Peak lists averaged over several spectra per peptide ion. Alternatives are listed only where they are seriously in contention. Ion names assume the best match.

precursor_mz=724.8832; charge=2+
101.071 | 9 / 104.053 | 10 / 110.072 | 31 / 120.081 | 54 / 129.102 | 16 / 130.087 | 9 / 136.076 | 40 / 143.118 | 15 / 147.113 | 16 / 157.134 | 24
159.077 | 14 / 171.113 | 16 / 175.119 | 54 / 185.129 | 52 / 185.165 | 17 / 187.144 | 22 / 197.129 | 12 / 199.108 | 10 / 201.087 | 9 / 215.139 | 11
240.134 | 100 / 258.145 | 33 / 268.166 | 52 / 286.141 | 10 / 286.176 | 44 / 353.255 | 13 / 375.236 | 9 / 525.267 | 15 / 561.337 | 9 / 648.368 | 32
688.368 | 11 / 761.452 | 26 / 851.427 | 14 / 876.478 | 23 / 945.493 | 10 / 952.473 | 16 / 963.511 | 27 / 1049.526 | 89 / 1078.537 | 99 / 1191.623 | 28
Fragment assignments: 175.12 (y(1)) | 375.24 (y(3)) | 561.34 (y(5)) | 648.37 (y(6)) | 761.45 (y(7)) | 876.48 (y(8)) | 963.51 (y(9)) | 1078.54 (y(10)) | 1191.62 (y(11)) | 159.08 (b(2)) | 258.15 (b(3)) | 945.49 (y(9)-H2O) | 240.13 (b(3)-H2O)
Call: GTVLN(deam)SDISSVISR (prob. 0.99)
Modifications: deamidation on N5
Molecular formula: C60H105N17O24
Theoretical neutral mass: 1447.7518 Da
Species: Escherichia coli
Order taken from the database: G1-T2, S10-V11, I12-S13

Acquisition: This one is from Escherichia coli. Method used for fragmentation: HCD.